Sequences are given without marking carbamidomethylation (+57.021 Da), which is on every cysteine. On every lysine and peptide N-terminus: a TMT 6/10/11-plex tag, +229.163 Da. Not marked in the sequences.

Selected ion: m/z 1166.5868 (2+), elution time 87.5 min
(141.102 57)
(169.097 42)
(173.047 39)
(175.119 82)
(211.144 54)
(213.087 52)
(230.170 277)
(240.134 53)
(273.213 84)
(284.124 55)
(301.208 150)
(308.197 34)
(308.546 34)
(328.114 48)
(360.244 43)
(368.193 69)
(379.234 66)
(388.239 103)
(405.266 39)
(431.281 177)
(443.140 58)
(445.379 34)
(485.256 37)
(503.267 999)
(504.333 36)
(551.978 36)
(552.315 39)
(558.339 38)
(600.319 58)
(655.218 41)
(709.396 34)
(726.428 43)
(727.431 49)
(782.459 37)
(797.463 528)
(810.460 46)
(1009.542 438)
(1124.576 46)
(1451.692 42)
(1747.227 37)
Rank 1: ASDPPLAPDDDPDAPAAQLAR
Posterior probability: 99%
Calculated monoisotopic mass: 2331.1546 Da | Explained intensity: 88% | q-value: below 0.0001 | Protein match: ProSAAS (Pcsk1n, Q9QXV0) | Protein positions: 118-138 | Residues the ladder does not order: P5-L6, A7-D10, P12-D13, P15-A16, A17-A20
Fragment matches: 141.102 (int(AP-CO)), 169.097 (int(AP)), 175.119 (y1), 211.144 (int(PL)), 213.087 (int(DP)), 230.170 (cleaved tag), 240.134 (int(APA)), 273.213 (a1), 284.124 (int(APD)), 301.208 (b1), 308.197 (int(PPL)), 328.114 (int(PDD)), 360.244 (a2), 368.193 (int(PAAQ)), 379.234 (int(PPLA)), 388.239 (b2), 443.140 (int(PDDD)), 485.256 (b3-H2O), 503.267 (b3), 552.315 (int(PAAQLA)), 558.339 (y5), 600.319 (b4), 655.218 (int(PDDDPD)), 709.396 (y7-NH3), 726.428 (y7), 782.459 (a6), 797.463 (y8), 810.460 (b6), 1009.542 (y10), 1124.576 (y11)

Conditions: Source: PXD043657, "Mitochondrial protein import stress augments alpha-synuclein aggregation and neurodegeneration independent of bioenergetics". The sample was sourced from Mus musculus. The proteins underwent trypsin digestion. What were the spectra measured on? Orbitrap Fusion Lumos.